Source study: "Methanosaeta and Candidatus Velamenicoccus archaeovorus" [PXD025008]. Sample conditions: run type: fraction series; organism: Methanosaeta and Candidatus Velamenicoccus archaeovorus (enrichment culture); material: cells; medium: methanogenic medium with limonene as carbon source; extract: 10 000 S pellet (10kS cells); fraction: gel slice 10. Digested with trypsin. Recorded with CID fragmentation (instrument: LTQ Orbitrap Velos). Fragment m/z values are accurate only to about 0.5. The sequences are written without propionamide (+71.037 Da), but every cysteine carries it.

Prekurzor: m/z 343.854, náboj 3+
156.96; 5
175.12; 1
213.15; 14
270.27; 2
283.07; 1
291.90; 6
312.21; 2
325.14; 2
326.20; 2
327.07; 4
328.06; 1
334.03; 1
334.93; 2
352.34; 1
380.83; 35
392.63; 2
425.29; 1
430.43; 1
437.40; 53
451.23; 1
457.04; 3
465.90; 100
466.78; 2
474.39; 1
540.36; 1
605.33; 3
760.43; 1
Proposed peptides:
  VGIGYDIHR | 0.99
PTMs: none
Cleavages seen: 6 of 8
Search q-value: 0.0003
Measured neutral mass: 1028.540 Da
Fragment assignments: 312.21 y2 +HR, 213.15 y3^2 +I, 540.36 y4 +D, 760.43 y6 +GY, 380.83 y6^2, 437.40 y7^2 +I, 291.90 y7^3, 465.90 y8^2 +G, 270.27 b3 +VGI, 605.33 b6 +GYD